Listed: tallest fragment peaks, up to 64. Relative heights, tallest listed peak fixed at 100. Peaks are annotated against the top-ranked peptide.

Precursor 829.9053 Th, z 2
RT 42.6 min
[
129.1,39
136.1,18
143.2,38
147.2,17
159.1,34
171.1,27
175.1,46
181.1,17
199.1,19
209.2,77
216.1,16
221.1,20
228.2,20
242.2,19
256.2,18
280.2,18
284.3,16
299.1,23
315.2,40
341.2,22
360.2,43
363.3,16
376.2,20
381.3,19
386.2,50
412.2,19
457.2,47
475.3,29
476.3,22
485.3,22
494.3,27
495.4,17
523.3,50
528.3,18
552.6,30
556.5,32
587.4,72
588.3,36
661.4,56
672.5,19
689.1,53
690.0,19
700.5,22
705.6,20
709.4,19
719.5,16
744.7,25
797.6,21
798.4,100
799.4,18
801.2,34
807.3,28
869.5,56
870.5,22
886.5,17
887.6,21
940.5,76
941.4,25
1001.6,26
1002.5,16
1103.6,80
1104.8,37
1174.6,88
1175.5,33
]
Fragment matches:
- 175.1: y1
- 360.2: y3
- 475.3: y4
- 661.4: y6
- 798.4: y7
- 869.5: y8
- 940.5: y9
- 1103.6: y10
- 552.6: y10 2+
- 1174.6: y11
- 709.4: y13 2+
- 171.1: b2
- 242.2: b3
- 299.1: b4
- 485.3: b5
- 556.5: b6
- 719.5: b7
- 228.2: y2-H2O
- 700.5: y13-H2O 2+
- 143.2: a2
- 528.3: a6
- 136.1: Y immonium
- 159.1: W immonium
- 799.4: y7 M+1
- 870.5: y8 M+1
- 941.4: y9 M+1
- 1104.8: y10 M+1
- 1175.5: y11 M+1
Proposed peptide: AVAGWAYAAHSVDNAR
Match probability: 99%
Modified residues: none
Mass error: -0.0 ppm
Observed mass: 1657.796 Da

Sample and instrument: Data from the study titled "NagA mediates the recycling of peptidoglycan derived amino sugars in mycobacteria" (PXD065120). The sample comes from Mycolicibacterium smegmatis. Sample details: material: whole cells; medium: Middlebrook 7H9; time: mid-exponential phase (OD600 0.8); genotype: wild type. Proteins were digested with trypsin. Data acquired on Orbitrap Fusion. Fragments were measured at unit resolution, so match them within 0.5 m/z.